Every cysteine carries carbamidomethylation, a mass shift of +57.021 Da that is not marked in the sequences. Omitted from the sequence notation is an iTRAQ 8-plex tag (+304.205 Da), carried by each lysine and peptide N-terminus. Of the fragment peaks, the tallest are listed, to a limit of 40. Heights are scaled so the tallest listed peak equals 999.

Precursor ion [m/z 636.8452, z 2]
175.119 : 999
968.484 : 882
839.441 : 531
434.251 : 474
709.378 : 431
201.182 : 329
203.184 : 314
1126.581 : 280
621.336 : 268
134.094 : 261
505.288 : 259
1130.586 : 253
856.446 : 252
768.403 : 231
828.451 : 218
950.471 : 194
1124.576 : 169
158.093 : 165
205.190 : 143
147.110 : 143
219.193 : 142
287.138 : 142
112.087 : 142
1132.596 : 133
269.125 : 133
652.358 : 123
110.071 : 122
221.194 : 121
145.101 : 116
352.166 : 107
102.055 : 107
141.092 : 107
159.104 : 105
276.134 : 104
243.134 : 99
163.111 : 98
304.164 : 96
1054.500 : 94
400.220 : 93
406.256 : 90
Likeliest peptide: EAFGFIER, probability 99%
PTMs: only the fixed ones | Molecular formula: C52[13C]7H89N14[15N]O16 | Error: -4.6 ppm | Matched intensity: 54% | Bonds covered: 7 of 7 | Order not shown by the fragments: none
Labelled peaks:
* 102.055 = Imm-E
* 112.087 = Imm-R-NH3
* 158.093 = y1-NH3
* 175.119 = y1
* 243.134 = IE internal
* 276.134 = AFG internal
* 287.138 = y2-NH3
* 304.164 = y2
* 352.166 = FGF internal
* 400.220 = y3-NH3
* 406.256 = a1
* 434.251 = b1
* 505.288 = b2
* 621.336 = y5
* 652.358 = b3
* 709.378 = b4
* 768.403 = y6
* 828.451 = a5
* 839.441 = y7
* 856.446 = b5

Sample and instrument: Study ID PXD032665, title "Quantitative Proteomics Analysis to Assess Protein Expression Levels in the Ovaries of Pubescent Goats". Sample source (organism): Capra hircus. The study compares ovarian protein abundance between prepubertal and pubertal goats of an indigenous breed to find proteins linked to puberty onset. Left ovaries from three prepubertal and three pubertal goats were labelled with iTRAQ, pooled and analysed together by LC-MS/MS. Recorded for this sample: strain: Anhui white goat; material: ovary; itraq mix: prepubertal and pubertal ovaries. The digesting enzyme was trypsin. The mass spectrometer used for acquisition was Q Exactive HF.